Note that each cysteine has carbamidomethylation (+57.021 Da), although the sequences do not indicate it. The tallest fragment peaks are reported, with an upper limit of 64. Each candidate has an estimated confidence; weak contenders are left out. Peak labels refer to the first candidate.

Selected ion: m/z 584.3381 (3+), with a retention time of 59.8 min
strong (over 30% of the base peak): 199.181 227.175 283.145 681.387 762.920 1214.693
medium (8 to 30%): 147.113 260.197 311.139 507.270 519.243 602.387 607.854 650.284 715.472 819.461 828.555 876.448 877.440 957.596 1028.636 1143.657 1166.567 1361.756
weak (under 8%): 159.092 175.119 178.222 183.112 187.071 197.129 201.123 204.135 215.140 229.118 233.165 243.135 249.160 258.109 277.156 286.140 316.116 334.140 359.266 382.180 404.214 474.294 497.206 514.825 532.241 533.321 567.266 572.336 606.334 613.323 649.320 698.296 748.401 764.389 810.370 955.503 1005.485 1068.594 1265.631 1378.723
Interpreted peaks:
147.113 y1
187.071 internal AD
199.181 a2
215.140 internal EL-CO
227.175 b2
243.135 internal EL
249.160 internal IY-CO
258.109 internal ADA
260.197 y2
277.156 internal IY
283.145 internal YF-CO
311.139 internal YF
316.116 internal DAE
334.140 internal FAD
359.266 y3
382.180 internal YFA
474.294 y4
497.206 internal YFAD
514.825 y9^2
572.336 y10^2
602.387 y5
607.854 y11^2
681.387 y12^2
715.472 y6
762.920 y13^2
819.461 y14^2
828.555 y7
957.596 y8
1028.636 y9
1143.657 y10
1214.693 y11
1361.756 y12
Top hit: IIYFADAELLKDVLK
Confidence in the match: 0.99
Alternative assignments: n/a
Modifications: none
Chemical formula: C84H135N17O23
Organism: Homo sapiens
Order not fixed by the main ion series: none

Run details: Origin (species): Homo sapiens. Sample details: strain: HEK-293T; material: cells; genotype: Flag-CDK4 overexpression; treatment: anti-Flag immunoprecipitation; time: 48 h after transfection; extract: Flag M2-agarose pull-down, SDS-PAGE. enzyme=trypsin. Mass spectrometer Orbitrap Fusion Lumos, fragmentation HCD.